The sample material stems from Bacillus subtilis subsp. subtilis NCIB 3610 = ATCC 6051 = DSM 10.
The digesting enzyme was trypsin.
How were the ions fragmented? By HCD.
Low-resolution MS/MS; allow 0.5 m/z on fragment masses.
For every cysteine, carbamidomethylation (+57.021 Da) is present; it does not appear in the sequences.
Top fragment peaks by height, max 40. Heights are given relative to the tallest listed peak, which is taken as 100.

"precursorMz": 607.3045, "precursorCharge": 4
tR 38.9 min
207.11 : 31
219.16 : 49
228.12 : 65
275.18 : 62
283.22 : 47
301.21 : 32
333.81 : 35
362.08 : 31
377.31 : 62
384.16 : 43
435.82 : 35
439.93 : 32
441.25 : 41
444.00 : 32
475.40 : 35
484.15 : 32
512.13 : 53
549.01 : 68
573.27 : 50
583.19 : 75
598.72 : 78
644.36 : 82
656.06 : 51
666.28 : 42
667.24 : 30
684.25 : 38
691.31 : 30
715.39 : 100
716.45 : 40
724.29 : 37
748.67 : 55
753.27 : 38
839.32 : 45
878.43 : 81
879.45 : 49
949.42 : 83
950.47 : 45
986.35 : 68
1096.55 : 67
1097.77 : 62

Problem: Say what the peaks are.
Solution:
* 275.18 = y2+
* 573.27 = y5+
* 644.36 = y6+
* 715.39 = y7+
* 878.43 = y8+
* 949.42 = y9+
* 475.40 = y9++
* 1096.55 = y10+
* 598.72 = y11++
* 656.06 = y12++
* 691.31 = y13++
* 748.67 = y14++
* 384.16 = b3+
* 441.25 = b4+
* 512.13 = b5+
* 583.19 = b6+
* 684.25 = b7+
* 753.27 = b8-H2O+
* 219.16 = a2+
* 666.28 = b13++ or b7-H2O+
* 716.45 = y7+ iso1
* 879.45 = y8+ iso1
* 950.47 = y9+ iso1

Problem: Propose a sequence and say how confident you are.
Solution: FVHGAATSCNADVFAYAAAQVKK (99%)

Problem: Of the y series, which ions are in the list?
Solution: y2, y5, y6, y7, y8, y9, y10, y11, y12, y13 and y14.

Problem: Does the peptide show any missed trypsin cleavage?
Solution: The chain stayed uncut after K22, which makes 1.